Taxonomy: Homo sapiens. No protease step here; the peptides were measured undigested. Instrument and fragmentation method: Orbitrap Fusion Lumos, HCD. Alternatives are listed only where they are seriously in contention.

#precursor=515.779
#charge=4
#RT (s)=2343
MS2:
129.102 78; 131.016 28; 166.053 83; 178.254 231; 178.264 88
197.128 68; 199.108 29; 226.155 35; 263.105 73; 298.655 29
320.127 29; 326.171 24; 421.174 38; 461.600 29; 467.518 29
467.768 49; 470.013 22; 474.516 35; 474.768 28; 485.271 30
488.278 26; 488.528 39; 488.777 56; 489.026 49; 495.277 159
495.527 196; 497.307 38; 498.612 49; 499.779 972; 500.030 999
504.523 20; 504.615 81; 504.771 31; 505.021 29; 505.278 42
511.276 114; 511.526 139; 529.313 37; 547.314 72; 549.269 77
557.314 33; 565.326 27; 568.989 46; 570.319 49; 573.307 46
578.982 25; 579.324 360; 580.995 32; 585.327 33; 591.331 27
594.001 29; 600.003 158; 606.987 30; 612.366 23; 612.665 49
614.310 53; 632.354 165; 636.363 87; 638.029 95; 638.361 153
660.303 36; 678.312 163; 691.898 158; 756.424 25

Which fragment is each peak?
y1 +M[+15.9949] at 166.053 | y2 +P at 263.105 | y3 +G at 320.127 | y4 +T at 421.174 | y5 +K at 549.269 | y6 +E at 678.312 | y15^3 at 578.982 | y16^3 +T at 612.665 | b3 +[-17.0265]-QLT at 326.171 | b10^2 at 579.324 | b12^2 +PK at 691.898 | b12^3 at 461.600 | b13^2 +E at 756.424 | b13^3 at 504.615 | b14^3 +K at 547.314 | b15^3 +T at 580.995 | b16^3 +G at 600.003 | b17^3 +P at 632.354 | y2-CH4SO at 199.108 | y5-CH4SO at 485.271 | y6-CH4SO at 614.310 | y6-H2O at 660.303 | b10-H2O^2 at 570.319 | a2 at 197.128 | prec-CH4SO^4 at 499.779 | prec-H2O^4 at 511.276 | prec-NH3^4 at 511.526 | prec-CH4SO^4 isotope at 500.030

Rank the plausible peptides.
[-17.0265]-QLTGYRVRVTPKEKTGPM[+15.9949]
Posterior probability: 0.99
Alternatives: none

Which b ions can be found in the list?
b3, b10, b12, b13, b14, b15, b16 and b17.

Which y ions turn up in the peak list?
y1, y2, y3, y4, y5, y6, y15 and y16.

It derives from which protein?
Fibronectin (FN1, P02751), residues 1839 to 1856.